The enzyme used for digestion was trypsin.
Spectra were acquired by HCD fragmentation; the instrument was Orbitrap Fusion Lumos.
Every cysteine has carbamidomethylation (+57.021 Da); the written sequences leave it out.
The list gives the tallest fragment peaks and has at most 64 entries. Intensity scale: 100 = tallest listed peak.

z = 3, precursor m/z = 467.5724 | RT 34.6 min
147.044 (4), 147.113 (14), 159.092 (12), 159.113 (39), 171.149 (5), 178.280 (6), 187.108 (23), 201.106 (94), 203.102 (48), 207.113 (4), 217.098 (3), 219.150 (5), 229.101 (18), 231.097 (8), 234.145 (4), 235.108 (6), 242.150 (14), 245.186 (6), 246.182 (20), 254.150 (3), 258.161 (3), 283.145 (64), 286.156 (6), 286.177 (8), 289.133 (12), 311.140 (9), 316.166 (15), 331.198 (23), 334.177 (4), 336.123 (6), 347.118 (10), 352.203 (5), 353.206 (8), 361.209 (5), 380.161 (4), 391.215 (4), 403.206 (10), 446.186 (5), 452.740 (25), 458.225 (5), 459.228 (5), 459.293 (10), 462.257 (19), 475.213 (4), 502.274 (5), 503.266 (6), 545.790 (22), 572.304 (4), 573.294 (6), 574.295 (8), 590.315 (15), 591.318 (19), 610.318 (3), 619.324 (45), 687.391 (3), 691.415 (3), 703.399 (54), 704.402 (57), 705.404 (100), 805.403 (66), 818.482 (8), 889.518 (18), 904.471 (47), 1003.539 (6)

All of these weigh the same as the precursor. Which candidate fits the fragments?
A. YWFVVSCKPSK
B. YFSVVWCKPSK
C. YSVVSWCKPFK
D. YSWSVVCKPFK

YFSVVWCKPSK, candidate B.

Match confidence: firm
Ion assignments: 805.403 (y(6)) | 283.145 (a(2)) | 904.471 (y(7)) | 619.324 (y(5)) | 452.740 (y(7)^2+) | 331.198 (y(3)) | 545.790 (y(9)^2+) | 316.166 (internal FSV-H2O) | 147.113 (y(1)) | 159.092 (W immonium) | 459.293 (y(4)) | 403.206 (y(6)^2+) | 311.140 (b(2)) | 286.177 (internal SVV) | 1003.539 (y(8)) | 502.274 (y(8)^2+) | 446.186 (internal VWC) | 475.213 (internal WCK) | 234.145 (y(2)) | 334.177 (internal FSV) | 380.161 (b(3)-H2O) | 610.318 (y(10)-H2O^2+)